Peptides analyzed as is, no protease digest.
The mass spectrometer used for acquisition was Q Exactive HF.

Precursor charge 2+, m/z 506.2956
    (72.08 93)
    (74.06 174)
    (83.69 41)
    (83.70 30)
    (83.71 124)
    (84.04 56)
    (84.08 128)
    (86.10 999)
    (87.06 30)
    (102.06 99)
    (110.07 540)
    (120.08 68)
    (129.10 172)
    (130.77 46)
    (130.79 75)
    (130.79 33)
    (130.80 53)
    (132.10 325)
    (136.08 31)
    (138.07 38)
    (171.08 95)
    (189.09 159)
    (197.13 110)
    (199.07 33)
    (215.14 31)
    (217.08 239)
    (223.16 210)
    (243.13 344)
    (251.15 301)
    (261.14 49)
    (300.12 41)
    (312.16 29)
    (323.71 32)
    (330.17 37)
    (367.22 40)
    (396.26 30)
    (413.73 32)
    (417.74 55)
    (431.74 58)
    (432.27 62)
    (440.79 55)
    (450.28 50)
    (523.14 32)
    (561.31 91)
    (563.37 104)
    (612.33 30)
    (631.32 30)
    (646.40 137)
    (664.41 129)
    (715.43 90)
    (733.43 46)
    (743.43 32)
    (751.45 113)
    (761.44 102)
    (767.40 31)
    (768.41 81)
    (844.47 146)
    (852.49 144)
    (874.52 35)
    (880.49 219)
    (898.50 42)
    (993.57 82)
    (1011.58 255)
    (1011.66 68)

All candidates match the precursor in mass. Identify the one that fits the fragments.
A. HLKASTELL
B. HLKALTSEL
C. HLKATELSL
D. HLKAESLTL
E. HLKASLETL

(B)

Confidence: secure, 99%
Identified fragments: 132.10 -> y1, 261.14 -> y2, 761.44 -> y7, 874.52 -> y8, 251.15 -> b2, 450.28 -> b4, 563.37 -> b5, 664.41 -> b6, 751.45 -> b7, 880.49 -> b8, 243.13 -> y2-H2O, 330.17 -> y3-H2O, 743.43 -> y7-H2O, 432.27 -> b4-H2O, 646.40 -> b6-H2O, 323.71 -> b6-H2O(2+), 733.43 -> b7-H2O, 367.22 -> b7-H2O(2+), 431.74 -> b8-H2O(2+), 223.16 -> a2, 852.49 -> a8, 1011.58 -> precursor, 171.08 -> int. TS-H2O, 189.09 -> int. TS, 197.13 -> int. LT-H2O, 199.07 -> int. SE-H2O, 215.14 -> int. LT, 217.08 -> int. SE, 74.06 -> Imm-T, 84.04 -> Imm-E-H2O, 84.08 -> Imm-K-NH3, 86.10 -> Imm-L/I, 102.06 -> Imm-E, 110.07 -> Imm-H